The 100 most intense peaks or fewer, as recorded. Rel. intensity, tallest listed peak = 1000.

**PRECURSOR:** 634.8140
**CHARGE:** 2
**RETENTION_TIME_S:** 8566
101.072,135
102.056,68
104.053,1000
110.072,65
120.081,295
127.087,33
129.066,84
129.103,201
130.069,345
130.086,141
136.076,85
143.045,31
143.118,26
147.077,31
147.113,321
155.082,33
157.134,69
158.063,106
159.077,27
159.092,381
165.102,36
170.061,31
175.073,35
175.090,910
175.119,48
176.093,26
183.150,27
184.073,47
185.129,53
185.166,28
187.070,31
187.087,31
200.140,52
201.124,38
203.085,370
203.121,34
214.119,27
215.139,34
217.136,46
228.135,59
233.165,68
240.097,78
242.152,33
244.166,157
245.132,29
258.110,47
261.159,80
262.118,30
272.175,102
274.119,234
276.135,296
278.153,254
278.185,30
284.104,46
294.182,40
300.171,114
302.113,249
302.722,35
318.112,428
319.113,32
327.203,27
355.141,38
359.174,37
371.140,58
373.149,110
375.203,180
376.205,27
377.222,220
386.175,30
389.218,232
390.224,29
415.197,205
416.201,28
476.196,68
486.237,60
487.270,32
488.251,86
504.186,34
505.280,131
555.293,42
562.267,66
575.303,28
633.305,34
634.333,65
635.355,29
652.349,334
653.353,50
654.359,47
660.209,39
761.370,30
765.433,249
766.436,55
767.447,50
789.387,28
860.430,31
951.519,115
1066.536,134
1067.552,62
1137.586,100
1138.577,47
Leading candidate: MADWLFQVMK
Confidence in the match: firm
Molecular formula: C59H89N13O14S2
Theoretical neutral mass: 1267.6093 Da
Bond coverage: 9 of 9
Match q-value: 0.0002
From protein: SPARC (ost-1, P34714)
Location: 153-162
Fragment matches: 101.072 (Imm-Q) | 104.053 (Imm-M) | 120.081 (Imm-F) | 129.103 (y1-H2O) | 130.086 (y1-NH3) | 147.113 (y1) | 159.077 (int. AD-CO) | 159.092 (Imm-W) | 175.090 (a2) | 176.093 (a2 isotope) | 187.070 (int. AD) | 200.140 (int. QV-CO) | 203.085 (b2) | 228.135 (int. QV) | 233.165 (int. LF-CO) | 261.159 (int. LF) | 272.175 (int. WL-CO) | 274.119 (int. DW-CO) | 276.135 (int. FQ) | 278.153 (y2) | 300.171 (int. WL) | 302.113 (int. DW) | 318.112 (b3) | 319.113 (b3 isotope) | 359.174 (int. QVM) | 373.149 (int. ADW) | 375.203 (int. FQV) | 376.205 (int. FQV isotope) | 377.222 (y3) | 389.218 (int. LFQ) | 390.224 (int. LFQ isotope) | 415.197 (int. DWL) | 416.201 (int. DWL isotope) | 476.196 (a4) | 486.237 (int. ADWL) | 487.270 (y4-H2O) | 488.251 (y4-NH3) | 504.186 (b4) | 505.280 (y4) | 562.267 (int. DWLF) | 652.349 (y5) | 653.353 (y5 isotope) | 765.433 (y6) | 766.436 (y6 isotope) | 951.519 (y7) | 1066.536 (y8) | 1137.586 (y9)

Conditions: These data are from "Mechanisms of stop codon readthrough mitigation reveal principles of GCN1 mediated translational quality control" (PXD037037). The study covers Caenorhabditis elegans and Homo sapiens. The proteins had been digested by trypsin. MS instrument: Q Exactive HF | fragmentation: HCD.